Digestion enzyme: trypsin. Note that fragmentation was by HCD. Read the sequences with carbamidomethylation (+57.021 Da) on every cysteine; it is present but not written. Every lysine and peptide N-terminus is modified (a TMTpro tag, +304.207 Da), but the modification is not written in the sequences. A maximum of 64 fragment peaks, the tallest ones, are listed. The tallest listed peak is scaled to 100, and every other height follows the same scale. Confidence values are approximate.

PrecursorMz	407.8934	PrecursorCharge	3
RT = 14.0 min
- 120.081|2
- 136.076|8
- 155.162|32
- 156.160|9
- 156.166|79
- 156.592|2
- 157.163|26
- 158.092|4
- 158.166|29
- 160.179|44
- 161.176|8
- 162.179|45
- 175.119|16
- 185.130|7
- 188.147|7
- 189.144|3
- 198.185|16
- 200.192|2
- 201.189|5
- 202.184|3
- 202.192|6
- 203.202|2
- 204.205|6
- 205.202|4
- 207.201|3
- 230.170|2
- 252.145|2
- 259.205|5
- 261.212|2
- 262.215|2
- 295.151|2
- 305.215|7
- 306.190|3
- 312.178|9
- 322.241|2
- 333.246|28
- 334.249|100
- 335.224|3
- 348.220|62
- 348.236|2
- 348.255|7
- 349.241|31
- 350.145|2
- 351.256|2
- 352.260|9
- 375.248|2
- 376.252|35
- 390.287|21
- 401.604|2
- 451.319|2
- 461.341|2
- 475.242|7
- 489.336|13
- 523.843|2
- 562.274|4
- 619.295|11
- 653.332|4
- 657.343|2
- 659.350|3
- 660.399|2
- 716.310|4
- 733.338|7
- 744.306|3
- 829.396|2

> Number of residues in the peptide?
Number of residues: 8.

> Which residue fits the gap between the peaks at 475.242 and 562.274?
Delta = 87.032; match: serine (S) (residue mass 87.032).

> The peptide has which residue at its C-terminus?
Arginine, R.

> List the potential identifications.
* AINGSYHR	99%

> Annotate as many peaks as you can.
376.25: b1, 175.12: y1, 489.34: b2, 619.30: y5, 312.18: y2, 136.08: imm. Y, 348.26: a1, 475.24: y3, 305.22: cleaved tag, 733.34: y6, 562.27: y4, 716.31: y6-NH3, 158.09: y1-NH3, 829.40: y7-NH3, 660.40: b4, 461.34: a2, 295.15: y2-NH3, 156.59: y2 2+

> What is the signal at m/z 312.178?
Assignment for m/z 312.178: y2, i.e. the last 2 residues (HR), charge 1+.

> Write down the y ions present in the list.
y1, y2, y3, y4, y5 and y6.